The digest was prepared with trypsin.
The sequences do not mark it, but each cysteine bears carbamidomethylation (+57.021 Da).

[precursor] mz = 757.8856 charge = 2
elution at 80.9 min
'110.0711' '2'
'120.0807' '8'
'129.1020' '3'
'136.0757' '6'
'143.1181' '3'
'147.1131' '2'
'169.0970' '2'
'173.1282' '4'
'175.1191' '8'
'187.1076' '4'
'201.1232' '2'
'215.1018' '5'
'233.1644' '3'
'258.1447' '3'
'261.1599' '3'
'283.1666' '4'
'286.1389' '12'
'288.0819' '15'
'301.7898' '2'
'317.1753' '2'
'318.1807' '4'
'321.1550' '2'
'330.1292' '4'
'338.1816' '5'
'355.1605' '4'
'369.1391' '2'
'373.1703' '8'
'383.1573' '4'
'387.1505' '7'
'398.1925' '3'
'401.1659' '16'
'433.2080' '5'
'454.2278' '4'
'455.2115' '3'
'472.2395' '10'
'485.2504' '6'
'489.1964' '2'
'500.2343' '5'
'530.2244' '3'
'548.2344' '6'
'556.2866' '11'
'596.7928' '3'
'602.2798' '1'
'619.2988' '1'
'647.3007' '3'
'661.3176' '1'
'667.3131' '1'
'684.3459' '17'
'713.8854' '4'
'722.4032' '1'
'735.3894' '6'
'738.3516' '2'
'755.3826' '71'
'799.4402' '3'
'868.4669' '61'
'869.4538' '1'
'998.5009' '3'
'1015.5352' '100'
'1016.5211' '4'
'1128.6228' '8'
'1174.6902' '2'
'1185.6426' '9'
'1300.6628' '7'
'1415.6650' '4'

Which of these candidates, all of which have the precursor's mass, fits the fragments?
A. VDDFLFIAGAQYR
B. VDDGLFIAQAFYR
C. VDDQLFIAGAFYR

(B)
Number of matched b and y ions: 6 for A, 16 for B and 9 for C.

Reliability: very strong, 99%
Annotation:
* 120.0807 = imm. F
* 136.0757 = imm. Y
* 175.1191 = y1
* 187.1076 = a2
* 215.1018 = b2
* 233.1644 = int LF-CO
* 261.1599 = int LF
* 286.1389 = int DGL
* 288.0819 = int DDG
* 318.1807 = int GLF
* 321.1550 = y2-NH3
* 330.1292 = b3
* 338.1816 = y2
* 369.1391 = b4-H2O
* 387.1505 = b4
* 401.1659 = int DDGL
* 433.2080 = int DGLF
* 472.2395 = a5
* 485.2504 = y3
* 500.2343 = b5
* 556.2866 = y4
* 647.3007 = b6
* 667.3131 = y5-NH3
* 684.3459 = y5
* 738.3516 = y6-NH3
* 755.3826 = y6
* 868.4669 = y7
* 998.5009 = y8-NH3
* 1015.5352 = y8
* 1128.6228 = y9
* 1185.6426 = y10
* 1300.6628 = y11